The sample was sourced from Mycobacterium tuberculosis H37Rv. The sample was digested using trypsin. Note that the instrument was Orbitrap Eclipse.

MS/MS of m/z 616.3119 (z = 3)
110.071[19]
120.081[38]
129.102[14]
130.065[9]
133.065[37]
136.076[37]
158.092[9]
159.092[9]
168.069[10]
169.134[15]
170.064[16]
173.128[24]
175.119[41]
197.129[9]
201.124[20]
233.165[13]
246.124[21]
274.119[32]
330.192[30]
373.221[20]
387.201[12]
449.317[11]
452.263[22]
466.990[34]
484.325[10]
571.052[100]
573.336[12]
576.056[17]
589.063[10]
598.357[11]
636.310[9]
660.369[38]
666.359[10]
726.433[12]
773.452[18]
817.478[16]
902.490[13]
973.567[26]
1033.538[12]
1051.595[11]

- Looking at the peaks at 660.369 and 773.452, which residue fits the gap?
  The difference is 113.083, which corresponds to leucine or isoleucine (L/I), residue mass 113.084.

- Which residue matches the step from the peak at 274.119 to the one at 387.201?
  They sit 113.082 apart, and that matches leucine or isoleucine (L/I) (residue mass 113.084).

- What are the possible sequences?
  SWIAQPMMELSTVPTR - 99%

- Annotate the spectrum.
  175.119 = y1 | 660.369 = y6 | 274.119 = b2 | 246.124 = a2 | 373.221 = y3 | 773.452 = y7 | 902.490 = y8 | 387.201 = b3 | 573.336 = y5 | 1033.538 = y9 | 158.092 = y1-NH3 | 159.092 = immonium W

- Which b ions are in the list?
  b2 and b3.